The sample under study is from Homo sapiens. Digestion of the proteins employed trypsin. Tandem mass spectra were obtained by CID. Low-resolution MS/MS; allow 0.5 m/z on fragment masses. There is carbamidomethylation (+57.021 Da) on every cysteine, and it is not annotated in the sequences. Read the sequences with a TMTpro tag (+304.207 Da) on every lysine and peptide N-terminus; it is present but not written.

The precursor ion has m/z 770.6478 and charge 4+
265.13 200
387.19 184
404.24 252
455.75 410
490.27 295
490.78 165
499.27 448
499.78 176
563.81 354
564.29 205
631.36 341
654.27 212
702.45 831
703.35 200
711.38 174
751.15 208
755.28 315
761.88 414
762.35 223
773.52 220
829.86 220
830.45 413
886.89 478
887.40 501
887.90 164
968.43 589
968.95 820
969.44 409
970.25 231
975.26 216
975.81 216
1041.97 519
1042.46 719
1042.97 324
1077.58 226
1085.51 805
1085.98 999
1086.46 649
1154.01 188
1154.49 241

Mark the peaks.
ion	m/z
y4++	265.13
y8+	975.26
y13++	751.15
y15++ +GT	829.86
y16++ +N	887.40
y17++ +Y	968.95
y18++ +F	1042.46
y19++ +S	1085.98
b1+ +V	404.24
b3+ +IN	631.36
b4+ +A	702.45
b6++ +AH	455.75
b7++ +S	499.78
b9++ +FY	654.27
b10++ +N	711.38
y6++ or b5++	387.19
b5+ or y6+	773.52
y20++ or b19++	1154.01
b4+ iso1	703.35

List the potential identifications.
VINAAHSFYNGTTTLPISDEDRTPR [99%]

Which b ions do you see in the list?
b1, b3, b4, b6, b7, b9 and b10.

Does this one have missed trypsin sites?
Missed cleavages: 1; C-terminal to R22.